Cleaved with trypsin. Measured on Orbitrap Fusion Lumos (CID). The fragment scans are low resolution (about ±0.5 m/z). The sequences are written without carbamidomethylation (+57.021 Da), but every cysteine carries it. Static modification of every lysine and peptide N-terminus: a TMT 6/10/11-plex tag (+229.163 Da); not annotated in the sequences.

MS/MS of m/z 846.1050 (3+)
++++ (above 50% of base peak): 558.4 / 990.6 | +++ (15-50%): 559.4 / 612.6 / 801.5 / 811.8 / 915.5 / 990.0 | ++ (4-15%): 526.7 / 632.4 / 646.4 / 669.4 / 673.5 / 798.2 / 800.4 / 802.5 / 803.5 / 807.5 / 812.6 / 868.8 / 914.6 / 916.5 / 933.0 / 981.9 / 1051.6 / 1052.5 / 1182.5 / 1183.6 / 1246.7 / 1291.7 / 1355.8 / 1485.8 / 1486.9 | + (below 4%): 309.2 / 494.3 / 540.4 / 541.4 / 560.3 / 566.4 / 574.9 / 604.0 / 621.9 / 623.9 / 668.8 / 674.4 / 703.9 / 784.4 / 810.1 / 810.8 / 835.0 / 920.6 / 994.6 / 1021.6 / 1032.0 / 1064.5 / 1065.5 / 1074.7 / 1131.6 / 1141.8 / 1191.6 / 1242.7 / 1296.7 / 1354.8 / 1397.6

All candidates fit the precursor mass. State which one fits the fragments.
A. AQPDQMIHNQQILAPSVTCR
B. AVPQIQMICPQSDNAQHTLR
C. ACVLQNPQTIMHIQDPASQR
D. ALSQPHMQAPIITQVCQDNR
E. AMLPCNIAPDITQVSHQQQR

Chosen: C (ACVLQNPQTIMHIQDPASQR).

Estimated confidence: almost certain, 99%
Fragment annotation:
m/z 540.4: y5-H2O
m/z 558.4: y5
m/z 559.4: y5 isotope
m/z 673.5: b4 or y6
m/z 801.5: y7 or b5
m/z 811.8: y14++ or b12++
m/z 868.8: b13++ or y15++
m/z 914.6: y8
m/z 915.5: b6
m/z 916.5: b6 isotope
m/z 990.0: b15++
m/z 994.6: b7-H2O
m/z 1051.6: y9
m/z 1052.5: y9 isotope
m/z 1182.5: y10
m/z 1183.6: y10 isotope
m/z 1354.8: b10
m/z 1485.8: b11